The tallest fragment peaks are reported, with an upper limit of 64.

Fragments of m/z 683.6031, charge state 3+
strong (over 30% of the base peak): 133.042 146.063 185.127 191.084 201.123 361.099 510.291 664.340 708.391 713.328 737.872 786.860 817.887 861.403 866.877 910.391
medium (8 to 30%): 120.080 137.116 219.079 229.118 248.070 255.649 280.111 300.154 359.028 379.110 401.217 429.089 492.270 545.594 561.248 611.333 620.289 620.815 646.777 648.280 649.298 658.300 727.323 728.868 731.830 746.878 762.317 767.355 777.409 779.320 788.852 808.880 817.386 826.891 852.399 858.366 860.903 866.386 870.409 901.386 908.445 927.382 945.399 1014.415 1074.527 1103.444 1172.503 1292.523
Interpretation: MSC[Carbamidomethyl]FSR[Label:13C(6)15N(4)]PS[Phospho]MS[Phospho]PTPLDR[Label:13C(6)15N(4)] (95%)
Precursor mass error: +0.2 ppm
Bonds covered: 9 of 15
From protein: Serine/arginine repetitive matrix protein 2 (SRRM2, Q9UQ35)
Taxon: Homo sapiens
Measured neutral mass: 2047.787 Da
Assigned peaks:
ion	m/z
F immonium	120.080
C(cam) immonium	133.042
y1	185.127
a2	191.084
internal LD-CO	201.123
b2	219.079
internal LD	229.118
internal SC[Carbamidomethyl]	248.070
y4^2	255.649
y2	300.154
b3-H2O	361.099
b3	379.110
internal FSR[Label:13C(6)15N(4)]	401.217
y4	510.291
internal C[Carbamidomethyl]FSR[Label:13C(6)15N(4)]	561.248
y5	611.333
y6	708.391
y12-H3PO4^2	713.328
y12^2	762.317
y7-H3PO4	777.409
b6	779.320
y13-H3PO4^2	786.860
b7-H2O	858.366
y14-H3PO4^2	866.877
y8-H3PO4	908.445
y15-H3PO4^2	910.391
b8-H3PO4	945.399
y10-H3PO4	1172.503

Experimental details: The sample under study is from Homo sapiens. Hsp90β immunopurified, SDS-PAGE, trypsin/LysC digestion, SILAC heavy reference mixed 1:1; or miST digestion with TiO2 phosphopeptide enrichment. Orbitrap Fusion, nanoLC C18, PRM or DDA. Source instrument: Orbitrap Fusion.